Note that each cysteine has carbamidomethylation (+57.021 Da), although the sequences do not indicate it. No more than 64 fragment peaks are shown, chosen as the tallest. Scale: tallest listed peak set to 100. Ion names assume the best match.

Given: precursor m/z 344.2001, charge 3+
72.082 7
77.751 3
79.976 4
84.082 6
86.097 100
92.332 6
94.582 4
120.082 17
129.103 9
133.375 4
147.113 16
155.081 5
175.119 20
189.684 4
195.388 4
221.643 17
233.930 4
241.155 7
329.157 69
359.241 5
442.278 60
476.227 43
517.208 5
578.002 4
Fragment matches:
* 175.119 = y1
* 442.278 = y4
* 221.643 = y4^2
* 329.157 = b3
* 476.227 = b4
* 155.081 = internal PG
* 86.097 = imm(L/I)
* 120.082 = imm(F)
Potential peptides: {"RGDFIPGLR": 0.98}
Error: +6.3 ppm
Explained intensity: 78%
Bond coverage: 4 of 8
Species: Mus musculus
Stretches of unproven order: R1-D3, P6-L8

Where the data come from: The biological source of the sample is Mus musculus. Sample details: strain: F9; tumor type: teratocarcinoma; extract: membrane-enriched fraction. The digesting enzyme was trypsin. Tandem mass spectra were obtained on Q Exactive by means of HCD fragmentation.